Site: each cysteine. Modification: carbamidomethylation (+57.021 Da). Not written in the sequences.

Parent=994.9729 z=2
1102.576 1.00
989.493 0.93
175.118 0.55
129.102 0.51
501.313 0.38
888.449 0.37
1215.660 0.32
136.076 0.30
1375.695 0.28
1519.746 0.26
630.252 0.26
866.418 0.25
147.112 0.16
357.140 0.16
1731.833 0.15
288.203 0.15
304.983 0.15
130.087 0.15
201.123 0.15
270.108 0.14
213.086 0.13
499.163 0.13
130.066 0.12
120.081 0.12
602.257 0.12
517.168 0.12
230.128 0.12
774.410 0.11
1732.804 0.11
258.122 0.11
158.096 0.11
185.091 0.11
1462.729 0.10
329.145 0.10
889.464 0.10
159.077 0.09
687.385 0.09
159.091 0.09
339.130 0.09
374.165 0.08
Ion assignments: y1 +R = 175.12 | y2 +L = 288.20 | y4 +NV = 501.31 | y6 +AD = 687.39 | y7 +S = 774.41 | y8 +N = 888.45 | y9 +T = 989.49 | y10 +L = 1102.58 | y11 +I = 1215.66 | y12 +C = 1375.70 | y13 +S = 1462.73 | y14 +G = 1519.75 | y16 +PD = 1731.83 | y16²⁺ = 866.42 | b2 +WA = 258.12 | a2 = 230.13 | internal-SA = 159.08 | internal-PD-CO = 185.09 | internal-PD = 213.09 | internal-PDG = 270.11 | internal-DNV = 329.15 | internal-PDGS = 357.14 | internal-TNSA = 374.17 | internal-PDGSC = 517.17 | internal-PDGSCI = 630.25 | imm(W) = 159.09
Top hit: WAPDGSCILTNSADNVLR
Match confidence: 0.99
PTMs: only the fixed ones
Molecular formula: C84H133N25O29S
Monoisotopic mass: 1987.9422 Da
Matched intensity: 74%
Backbone bonds with an ion: 13 of 17
Species: Mus musculus
Observed mass: 1987.931 Da
Stretches of unproven order: W1-A2, P3-D4, A13-D14, N15-V16

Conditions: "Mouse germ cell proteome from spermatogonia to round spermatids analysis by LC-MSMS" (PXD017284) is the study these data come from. This one is from Mus musculus. For digestion, trypsin was used. Mass spectrometer: Q Exactive HF. Fragmentation method: HCD.